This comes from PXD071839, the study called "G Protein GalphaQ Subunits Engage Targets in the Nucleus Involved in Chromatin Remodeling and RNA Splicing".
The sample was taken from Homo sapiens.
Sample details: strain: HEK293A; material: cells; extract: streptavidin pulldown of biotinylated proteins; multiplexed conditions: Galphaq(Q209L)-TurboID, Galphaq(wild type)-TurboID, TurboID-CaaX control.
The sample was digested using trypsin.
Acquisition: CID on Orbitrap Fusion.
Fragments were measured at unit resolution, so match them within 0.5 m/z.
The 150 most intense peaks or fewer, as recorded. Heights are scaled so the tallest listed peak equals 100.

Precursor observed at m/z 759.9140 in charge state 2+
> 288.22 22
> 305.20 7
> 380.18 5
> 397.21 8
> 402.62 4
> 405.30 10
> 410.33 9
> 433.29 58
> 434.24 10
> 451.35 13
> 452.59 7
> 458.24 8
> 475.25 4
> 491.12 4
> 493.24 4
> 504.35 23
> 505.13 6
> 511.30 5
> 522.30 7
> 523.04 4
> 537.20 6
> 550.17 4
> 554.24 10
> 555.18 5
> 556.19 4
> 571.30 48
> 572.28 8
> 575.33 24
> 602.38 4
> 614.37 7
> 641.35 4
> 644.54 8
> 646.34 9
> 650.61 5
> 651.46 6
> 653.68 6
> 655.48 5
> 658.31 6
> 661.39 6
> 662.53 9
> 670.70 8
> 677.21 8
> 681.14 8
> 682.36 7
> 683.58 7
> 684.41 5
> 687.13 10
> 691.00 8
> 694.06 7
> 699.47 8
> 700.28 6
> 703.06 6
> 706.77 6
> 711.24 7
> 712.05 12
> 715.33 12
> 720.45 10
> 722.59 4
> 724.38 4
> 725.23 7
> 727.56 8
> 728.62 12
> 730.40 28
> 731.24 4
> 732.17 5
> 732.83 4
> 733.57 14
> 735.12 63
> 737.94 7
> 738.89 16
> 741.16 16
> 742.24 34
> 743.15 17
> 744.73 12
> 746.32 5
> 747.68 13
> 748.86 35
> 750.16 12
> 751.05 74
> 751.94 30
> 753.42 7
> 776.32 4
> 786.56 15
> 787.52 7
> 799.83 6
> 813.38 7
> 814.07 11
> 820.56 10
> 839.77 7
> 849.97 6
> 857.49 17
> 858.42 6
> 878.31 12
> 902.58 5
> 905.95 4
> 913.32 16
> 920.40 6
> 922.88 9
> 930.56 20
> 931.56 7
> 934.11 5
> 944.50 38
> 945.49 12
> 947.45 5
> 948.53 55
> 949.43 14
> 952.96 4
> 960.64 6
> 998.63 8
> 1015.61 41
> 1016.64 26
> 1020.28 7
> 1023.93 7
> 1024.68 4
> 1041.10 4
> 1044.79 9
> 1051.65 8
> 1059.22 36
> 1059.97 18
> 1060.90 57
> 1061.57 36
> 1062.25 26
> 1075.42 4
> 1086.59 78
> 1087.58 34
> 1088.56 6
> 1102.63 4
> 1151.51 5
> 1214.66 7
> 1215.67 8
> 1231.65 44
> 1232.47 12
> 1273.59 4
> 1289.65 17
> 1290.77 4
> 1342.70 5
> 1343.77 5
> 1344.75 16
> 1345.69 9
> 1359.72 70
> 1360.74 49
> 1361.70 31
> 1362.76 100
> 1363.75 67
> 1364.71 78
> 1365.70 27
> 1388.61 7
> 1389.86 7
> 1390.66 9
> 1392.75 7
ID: [+304.2071]-QAASASQPGELR (99%)
Mods: a TMTpro tag on the N-terminus | Elemental formula: C57[13C]7H108N18[15N]2O22 | Mass error: +0.8 ppm | Explained intensity: 34% | Backbone bonds with an ion: 10 of 11 | Protein match: Bridge-like lipid transfer protein family member 1 (BLTP1, Q2LD37) | Organism: Homo sapiens | Neutral mass: 1517.813 Da | Order not fixed by the main ion series: P8-G9
Explained peaks: 1086.59 = y11+ | 751.05 = p-H2O++ | 433.29 = b1+ | 948.53 = b7+ | 571.30 = y5+ | 1231.65 = b10+ | 1015.61 = y10+ | 944.50 = y9+ | 1087.58 = y11+ 13C | 1016.64 = y10+ 13C | 575.33 = b3+ | 504.35 = b2+ | 288.22 = y2+ | 930.56 = b7-H2O+ | 857.49 = y8+ | 1344.75 = b11+ | 786.56 = y7+ | 733.57 = b5+ | 949.43 = b7+ 13C | 715.33 = b5-H2O+ | 1232.47 = b10+ 13C | 945.49 = y9+ 13C | 405.30 = a1+ | 434.24 = b1+ 13C | 820.56 = b6+ | 1345.69 = b11+ 13C | 662.53 = b4+ | 699.47 = y6+ | 572.28 = y5+ 13C | 787.52 = y7+ 13C | 1214.66 = b10-NH3+ | 858.42 = y8+ 13C | 1102.63 = b9+